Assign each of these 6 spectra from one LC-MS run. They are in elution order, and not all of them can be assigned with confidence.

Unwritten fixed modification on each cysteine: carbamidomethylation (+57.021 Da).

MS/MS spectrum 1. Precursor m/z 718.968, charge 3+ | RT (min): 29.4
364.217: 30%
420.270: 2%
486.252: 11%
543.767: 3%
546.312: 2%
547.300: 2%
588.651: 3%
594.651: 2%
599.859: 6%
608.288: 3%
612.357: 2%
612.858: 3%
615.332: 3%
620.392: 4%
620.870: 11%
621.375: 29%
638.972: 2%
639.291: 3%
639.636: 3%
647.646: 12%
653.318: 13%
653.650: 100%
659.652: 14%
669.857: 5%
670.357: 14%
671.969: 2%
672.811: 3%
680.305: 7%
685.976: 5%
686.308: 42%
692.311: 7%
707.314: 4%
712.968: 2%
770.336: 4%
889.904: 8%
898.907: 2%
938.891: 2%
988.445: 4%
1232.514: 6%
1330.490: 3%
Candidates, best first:
* ASVR(+6.02)GS(+79.97)S(+79.97)EEDEDAR(+6.02)TPDR(+6.02) 80%
* AS(+79.97)VR(+6.02)GSS(+79.97)EEDEDAR(+6.02)TPDR(+6.02) 5%
Protein: LEM domain-containing protein 2 (LEMD2, Q8NC56)
Assignments under the best match:
- 364.217: y6++
- 420.270: b4
- 486.252: y8++
- 543.767: y9++
- 546.312: b6-H3PO4
- 608.288: y10++
- 672.811: y11++
- 686.308: parent-H3PO4+++
- 707.314: y12-H3PO4++
- 712.968: parent-H2O+++
- 938.891: b17-H3PO4++
- 1330.490: b12-H3PO4

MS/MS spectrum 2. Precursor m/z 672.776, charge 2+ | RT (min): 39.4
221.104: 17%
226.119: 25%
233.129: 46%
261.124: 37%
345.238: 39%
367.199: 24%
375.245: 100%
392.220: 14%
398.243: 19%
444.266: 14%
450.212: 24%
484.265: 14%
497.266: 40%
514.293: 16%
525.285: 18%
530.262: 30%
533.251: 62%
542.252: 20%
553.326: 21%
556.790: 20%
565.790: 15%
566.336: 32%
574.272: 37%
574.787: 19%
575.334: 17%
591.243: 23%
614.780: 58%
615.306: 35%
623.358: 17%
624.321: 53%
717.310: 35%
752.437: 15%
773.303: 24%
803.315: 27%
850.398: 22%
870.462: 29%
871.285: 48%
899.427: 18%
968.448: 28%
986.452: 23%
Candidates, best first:
* YPSS(+79.97)ISSS(+79.97)PQK(+4.03) 65%
* YPSS(+79.97)ISS(+79.97)SPQK(+4.03) 10%
* YPSS(+79.97)IS(+79.97)SSPQK(+4.03) 5%
Assignments under the best match:
- 233.129: a2
- 261.124: b2
- 450.212: y8-H3PO4++
- 530.262: b5-H3PO4
- 542.252: y10-H3PO4++
- 591.243: y10++
- 717.310: y6
- 899.427: y8-H3PO4
- 986.452: y9-H3PO4

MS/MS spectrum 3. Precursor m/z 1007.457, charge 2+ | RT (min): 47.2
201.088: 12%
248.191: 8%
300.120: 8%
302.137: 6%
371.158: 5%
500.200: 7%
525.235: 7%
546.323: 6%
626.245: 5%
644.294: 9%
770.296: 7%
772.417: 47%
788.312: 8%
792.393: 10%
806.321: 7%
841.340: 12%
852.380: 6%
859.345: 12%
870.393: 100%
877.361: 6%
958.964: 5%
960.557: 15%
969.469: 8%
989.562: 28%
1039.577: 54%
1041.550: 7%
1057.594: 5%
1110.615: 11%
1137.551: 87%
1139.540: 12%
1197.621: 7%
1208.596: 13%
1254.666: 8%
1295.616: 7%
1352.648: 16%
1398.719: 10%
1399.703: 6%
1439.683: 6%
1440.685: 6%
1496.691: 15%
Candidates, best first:
* AETSEGSGSAPAVPEASAS(+79.97)PK(+4.03) 80%
* AETSEGSGSAPAVPEAS(+79.97)ASPK(+4.03) 15%
Protein: Methyl-CpG-binding protein 2 (MECP2, P51608)
Assignments under the best match:
- 201.088: b2
- 248.191: y2
- 302.137: b3
- 371.158: b4-H2O
- 500.200: b5-H2O
- 546.323: y6-H3PO4
- 644.294: y6
- 772.417: y8-H3PO4
- 788.312: b9-H2O
- 806.321: b9
- 852.380: y8-H2O
- 859.345: b10-H2O
- 870.393: y8
- 877.361: b10
- 969.469: y9
- 1039.577: y11-H3PO4
- 1110.615: y12-H3PO4
- 1137.551: y11
- 1208.596: y12
- 1254.666: y14-H3PO4
- 1295.616: y13
- 1352.648: y14
- 1398.719: y16-H3PO4
- 1439.683: y15
- 1440.685: y15 iso1
- 1496.691: y16

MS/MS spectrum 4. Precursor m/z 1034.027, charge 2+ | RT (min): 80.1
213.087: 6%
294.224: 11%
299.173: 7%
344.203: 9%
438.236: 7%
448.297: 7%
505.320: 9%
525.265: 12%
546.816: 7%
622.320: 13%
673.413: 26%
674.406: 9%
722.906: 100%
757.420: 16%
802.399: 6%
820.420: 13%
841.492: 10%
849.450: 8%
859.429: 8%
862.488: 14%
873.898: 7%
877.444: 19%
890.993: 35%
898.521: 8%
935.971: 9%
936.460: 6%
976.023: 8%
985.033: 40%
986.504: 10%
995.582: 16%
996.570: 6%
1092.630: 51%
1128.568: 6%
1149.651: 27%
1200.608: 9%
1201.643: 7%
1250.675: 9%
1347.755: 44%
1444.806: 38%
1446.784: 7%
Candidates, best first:
* TSGPLS(+79.97)PPTGPPGPAPAGPAVR(+6.02) 99%
Share of listed intensity explained: 80%; Protein: Tuberin (TSC2, P49815); Order not shown by the fragments: T1-S6, P14-A15, P16-A17, P19-R22
Assignments:
- 438.236: b5-H2O
- 448.297: y4
- 505.320: y5
- 525.265: b6-H3PO4
- 546.816: y12++
- 622.320: b7-H3PO4
- 673.413: y7
- 722.906: y16++
- 757.420: y17-H3PO4++
- 820.420: b9-H3PO4
- 841.492: y9
- 862.488: y19-H3PO4++
- 877.444: b10-H3PO4
- 890.993: y20-H3PO4++
- 898.521: y10
- 985.033: parent-H3PO4++
- 995.582: y11
- 1092.630: y12
- 1128.568: b13-H3PO4
- 1149.651: y13
- 1250.675: y14
- 1347.755: y15
- 1444.806: y16

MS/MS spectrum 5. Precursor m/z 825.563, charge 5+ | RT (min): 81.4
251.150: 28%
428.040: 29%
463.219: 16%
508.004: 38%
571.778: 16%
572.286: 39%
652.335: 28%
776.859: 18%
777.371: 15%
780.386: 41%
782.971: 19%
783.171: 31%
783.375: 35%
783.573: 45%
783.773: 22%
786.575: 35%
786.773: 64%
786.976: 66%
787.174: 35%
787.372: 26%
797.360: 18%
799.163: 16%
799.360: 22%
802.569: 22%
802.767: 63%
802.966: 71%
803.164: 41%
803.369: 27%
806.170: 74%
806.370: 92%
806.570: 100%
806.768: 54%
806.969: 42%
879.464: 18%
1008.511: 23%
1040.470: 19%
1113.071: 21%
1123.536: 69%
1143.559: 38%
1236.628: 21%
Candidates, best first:
* K(+4.03)ELNS(+79.97)NHDGADETS(+79.97)EK(+4.03)EQQEAIEHIDEVQNEIDR(+6.02) 30%
* K(+4.03)ELNS(+79.97)NHDGADET(+79.97)SEK(+4.03)EQQEAIEHIDEVQNEIDR(+6.02) 15%
* K(+4.03)ELNSNHDGADET(+79.97)S(+79.97)EK(+4.03)EQQEAIEHIDEVQNEIDR(+6.02) 10%
Assignments under the best match:
- 652.335: y5
- 780.386: y6
- 879.464: y7
- 1008.511: y8
- 1123.536: y9
- 1236.628: y10

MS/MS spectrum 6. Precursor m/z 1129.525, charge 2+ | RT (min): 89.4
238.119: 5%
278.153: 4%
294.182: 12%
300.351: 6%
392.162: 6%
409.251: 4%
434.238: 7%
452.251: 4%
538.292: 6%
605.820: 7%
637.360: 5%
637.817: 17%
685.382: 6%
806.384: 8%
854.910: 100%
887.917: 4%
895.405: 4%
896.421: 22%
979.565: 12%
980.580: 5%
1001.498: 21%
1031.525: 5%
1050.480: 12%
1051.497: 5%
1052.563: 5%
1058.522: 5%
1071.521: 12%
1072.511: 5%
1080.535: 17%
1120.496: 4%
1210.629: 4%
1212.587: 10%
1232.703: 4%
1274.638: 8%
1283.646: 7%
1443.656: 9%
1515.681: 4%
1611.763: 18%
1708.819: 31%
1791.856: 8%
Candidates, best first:
* GTPLT(+79.97)PPACACSSLQVEVER(+6.02) 99%
Share of listed intensity explained: 68%; Protein: Serine/threonine-protein kinase Nek9 (NEK9, Q8TD19); Order not shown by the fragments: G1-T2, P3-T5, P7-A8, S12-Q15, V18-R20
Assignments:
- 238.119: b3-H2O
- 409.251: y3
- 452.251: b5-H3PO4
- 538.292: y4
- 637.360: y5
- 806.384: y14++
- 854.910: y15++
- 896.421: y16-H3PO4++
- 1001.498: y18-H3PO4++
- 1050.480: y18++
- 1052.563: y9
- 1080.535: parent-H3PO4++
- 1120.496: parent-H2O++
- 1212.587: y10
- 1283.646: y11
- 1443.656: y12
- 1611.763: y14
- 1708.819: y15
- 1791.856: y16-H3PO4

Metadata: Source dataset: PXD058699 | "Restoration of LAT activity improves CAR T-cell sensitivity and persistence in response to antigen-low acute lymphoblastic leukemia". Sample: Homo sapiens. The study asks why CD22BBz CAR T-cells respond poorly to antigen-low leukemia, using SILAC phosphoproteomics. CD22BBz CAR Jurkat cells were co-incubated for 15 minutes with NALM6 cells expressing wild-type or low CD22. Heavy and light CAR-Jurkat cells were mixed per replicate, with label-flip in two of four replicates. Experimental condition: strain: Jurkat (CD22BBz CAR clone) co-incubated with NALM6; material: cells; time: 15 min co-incubation; extract: phosphopeptides (TiO2 and Fe-NTA enrichment); fraction: high pH fraction 11. Peptides were produced with trypsin as the protease. Fragmentation: HCD; instrument: Q Exactive HF-X.